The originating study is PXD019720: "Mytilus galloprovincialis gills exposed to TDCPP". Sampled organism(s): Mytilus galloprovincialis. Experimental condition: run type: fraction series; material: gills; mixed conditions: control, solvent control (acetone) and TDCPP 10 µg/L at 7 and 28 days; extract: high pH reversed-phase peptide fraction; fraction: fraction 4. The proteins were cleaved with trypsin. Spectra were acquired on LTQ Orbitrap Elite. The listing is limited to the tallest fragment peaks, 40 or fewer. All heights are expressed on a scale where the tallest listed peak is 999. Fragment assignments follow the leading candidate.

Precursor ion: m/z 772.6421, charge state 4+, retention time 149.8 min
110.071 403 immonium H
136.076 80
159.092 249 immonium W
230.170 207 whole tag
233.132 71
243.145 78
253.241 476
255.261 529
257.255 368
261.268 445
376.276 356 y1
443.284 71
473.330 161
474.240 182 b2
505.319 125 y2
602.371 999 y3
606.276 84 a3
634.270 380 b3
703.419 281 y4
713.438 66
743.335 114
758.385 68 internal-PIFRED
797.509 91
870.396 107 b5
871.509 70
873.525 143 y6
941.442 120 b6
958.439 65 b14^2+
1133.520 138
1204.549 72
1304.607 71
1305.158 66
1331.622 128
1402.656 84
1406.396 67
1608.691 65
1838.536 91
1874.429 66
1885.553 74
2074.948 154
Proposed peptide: (+229.16)-EDC(+57.02)HVAPIFREDC(+57.02)GWIGITPEK(+229.16) 0.90
Bond coverage: 10 of 21
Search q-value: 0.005
Protein match: P-type domain-containing protein (MGAL_10B015220, A0A8B6D9K2)
Species: Mytilus galloprovincialis
Cleavage: one end was not made by the enzyme